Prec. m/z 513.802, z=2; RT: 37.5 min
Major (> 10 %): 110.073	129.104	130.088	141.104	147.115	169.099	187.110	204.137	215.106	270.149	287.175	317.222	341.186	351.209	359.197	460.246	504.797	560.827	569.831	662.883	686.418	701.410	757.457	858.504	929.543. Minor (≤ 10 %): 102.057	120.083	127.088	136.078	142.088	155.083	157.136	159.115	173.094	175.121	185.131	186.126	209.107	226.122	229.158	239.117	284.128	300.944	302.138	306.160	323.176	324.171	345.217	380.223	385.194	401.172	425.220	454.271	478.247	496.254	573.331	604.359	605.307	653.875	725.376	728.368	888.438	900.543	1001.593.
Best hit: (pyro)-QTLKLDPTK - 50% or (pyro)-QTKLLDPTK - 40%
Two adjacent residues could be the other way round.
Precursor neutral mass: 1025.589 Da
Fragment ions for the first candidate:
129.104	y1-H2O+
147.115	y1+
460.246	y4+
504.797	prec-H2O++
130.088	y1-NH3+
454.271	b4+
573.331	y5+
345.217	y3+

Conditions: Sample details: material: bacterial cells; medium: meat simulation medium; time: exponential growth phase. Cleavage enzyme: trypsin. MS instrument: Q Exactive HF-X | fragmentation: HCD.